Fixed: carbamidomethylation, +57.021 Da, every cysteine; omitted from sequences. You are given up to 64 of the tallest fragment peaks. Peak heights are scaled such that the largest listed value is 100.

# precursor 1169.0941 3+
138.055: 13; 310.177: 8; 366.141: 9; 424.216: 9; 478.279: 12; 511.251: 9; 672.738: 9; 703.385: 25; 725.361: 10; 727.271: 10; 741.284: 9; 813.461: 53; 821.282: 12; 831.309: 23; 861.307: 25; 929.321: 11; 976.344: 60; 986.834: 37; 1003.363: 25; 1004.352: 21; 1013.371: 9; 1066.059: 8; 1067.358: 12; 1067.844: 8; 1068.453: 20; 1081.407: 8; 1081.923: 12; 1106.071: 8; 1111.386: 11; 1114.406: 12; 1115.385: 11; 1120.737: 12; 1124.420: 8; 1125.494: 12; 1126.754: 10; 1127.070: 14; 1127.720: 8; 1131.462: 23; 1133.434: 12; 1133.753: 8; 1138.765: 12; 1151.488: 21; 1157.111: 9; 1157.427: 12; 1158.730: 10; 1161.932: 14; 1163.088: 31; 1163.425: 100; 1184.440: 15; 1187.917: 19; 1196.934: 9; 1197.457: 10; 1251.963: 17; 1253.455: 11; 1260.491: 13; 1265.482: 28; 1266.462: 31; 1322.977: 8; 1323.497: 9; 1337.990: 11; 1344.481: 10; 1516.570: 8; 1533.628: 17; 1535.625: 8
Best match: CGEERNDDHACHCSEDCLEKGDCCSNYK
Assignment confidence: 0.99
Mods: only the fixed ones | Error: +0.5 ppm | Cleavages seen: 15 of 27 | Measured neutral mass: 3504.260 Da | Residues whose order the peaks leave open: C1-D7, H12-C13, S14-E15, C17-L18, G21-D22, Y27-K28
Peak annotations: 1163.425 is parent-NH3+++, 976.344 is b8, 986.834 is b16++, 1163.088 is parent-H2O+++, 1265.482 is y20++, 861.307 is b7, 1003.363 is y8, 831.309 is y6, 1131.462 is y9, 1004.352 is y16-NH3++, 1187.917 is b19++, 1251.963 is b20++, 1533.628 is y12, 1184.440 is b10, 1260.491 is y10, 821.282 is b13++, 1114.406 is b18-H2O++, 929.321 is b15++, 1337.990 is b22++, 1344.481 is b11, 672.738 is b11++, 424.216 is y3, 511.251 is y4, 1196.934 is y19++, 310.177 is y2, 1081.407 is y17++, 1516.570 is y12-NH3, 1322.977 is y21++

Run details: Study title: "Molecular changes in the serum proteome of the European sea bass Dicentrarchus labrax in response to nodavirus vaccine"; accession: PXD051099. The material is from Dicentrarchus labrax. Sample details: material: blood serum. Enzyme: trypsin. Data acquired on Orbitrap Exploris 480.